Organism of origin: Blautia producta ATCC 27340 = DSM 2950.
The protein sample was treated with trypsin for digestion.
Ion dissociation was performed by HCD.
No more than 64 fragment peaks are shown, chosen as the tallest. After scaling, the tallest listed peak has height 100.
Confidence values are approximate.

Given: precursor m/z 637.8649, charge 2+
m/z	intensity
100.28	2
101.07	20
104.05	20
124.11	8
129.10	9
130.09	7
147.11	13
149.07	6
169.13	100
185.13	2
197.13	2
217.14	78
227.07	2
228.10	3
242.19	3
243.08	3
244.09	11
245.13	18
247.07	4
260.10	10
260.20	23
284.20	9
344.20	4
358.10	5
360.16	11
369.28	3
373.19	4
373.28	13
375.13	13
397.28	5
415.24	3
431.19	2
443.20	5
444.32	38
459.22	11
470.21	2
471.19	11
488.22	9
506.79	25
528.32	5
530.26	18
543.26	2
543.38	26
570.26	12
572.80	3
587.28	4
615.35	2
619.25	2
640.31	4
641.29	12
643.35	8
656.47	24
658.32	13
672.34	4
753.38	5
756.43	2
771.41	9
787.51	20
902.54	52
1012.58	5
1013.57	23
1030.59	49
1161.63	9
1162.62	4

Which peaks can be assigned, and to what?
147.11 y1; 260.20 y2; 373.28 y3; 444.32 y4; 543.38 y5; 656.47 y6; 787.51 y7; 902.54 y8; 1030.59 y9; 1161.63 y10; 245.13 b2; 373.19 b3; 488.22 b4; 619.25 b5; 129.10 y1-18; 130.09 y1-17; 242.19 y2-18; 1012.58 y9-18; 1013.57 y9-17; 506.79 y9-18^2; 572.80 y10-17^2; 470.21 b4-18; 471.19 b4-17; 217.14 a2; 185.13 int AI; 244.09 int QD; 247.07 int DM; 260.10 int MQ; 284.20 int LVA; 344.20 int MLV; 360.16 int DML; 375.13 int MQD; 397.28 int LVAI; 415.24 int MLVA; 459.22 int DMLV; 101.07 imm(Q); 104.05 imm(M)

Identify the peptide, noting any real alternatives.
LMQDMLVAILK
Confidence in the match: 0.99